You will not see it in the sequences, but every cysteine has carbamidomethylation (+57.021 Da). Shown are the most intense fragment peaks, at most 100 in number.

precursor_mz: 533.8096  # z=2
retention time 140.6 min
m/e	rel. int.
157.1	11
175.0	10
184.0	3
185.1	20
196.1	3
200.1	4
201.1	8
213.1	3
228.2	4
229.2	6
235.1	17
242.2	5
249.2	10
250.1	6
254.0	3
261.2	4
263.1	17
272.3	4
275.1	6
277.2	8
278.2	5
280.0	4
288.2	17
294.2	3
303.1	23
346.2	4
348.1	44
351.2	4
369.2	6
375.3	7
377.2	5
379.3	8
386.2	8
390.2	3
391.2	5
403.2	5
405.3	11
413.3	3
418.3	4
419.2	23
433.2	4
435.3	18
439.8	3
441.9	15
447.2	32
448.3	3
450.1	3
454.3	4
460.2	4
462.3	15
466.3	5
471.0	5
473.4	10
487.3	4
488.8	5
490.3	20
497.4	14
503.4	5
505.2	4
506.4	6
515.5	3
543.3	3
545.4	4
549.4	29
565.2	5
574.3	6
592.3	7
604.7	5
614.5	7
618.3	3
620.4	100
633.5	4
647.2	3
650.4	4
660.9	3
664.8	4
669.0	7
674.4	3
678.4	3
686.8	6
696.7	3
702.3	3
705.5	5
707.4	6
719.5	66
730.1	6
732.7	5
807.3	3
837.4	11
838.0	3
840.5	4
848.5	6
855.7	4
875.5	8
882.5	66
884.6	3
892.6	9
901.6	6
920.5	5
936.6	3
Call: ALYVANFIR (almost certain, 99%)
Precursor error: +7.1 ppm; Cleavages seen: 7 of 8; From protein: Polyadenylate-binding protein (CGC20_14255, A0A3Q8IGR8)
Marked peaks:
  157.1 a2 or y1-H2O
  175.0 y1
  185.1 b2
  288.2 y2
  348.1 b3
  435.3 y3
  441.9 y7^2
  447.2 b4
  448.3 b4 iso1
  490.3 a5
  549.4 y4
  620.4 y5
  719.5 y6
  875.5 b8-NH3
  882.5 y7
  892.6 b8

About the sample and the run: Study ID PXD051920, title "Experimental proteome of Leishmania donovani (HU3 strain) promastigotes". This one is from Leishmania donovani. Experimental condition: strain: HU3; material: promastigote cells; time: mid-logarithmic growth phase; medium: RPMI with 10% fetal bovine serum and hemin. The digesting enzyme was trypsin. Spectra from LTQ Orbitrap Velos. Low-resolution MS/MS; allow 0.5 m/z on fragment masses.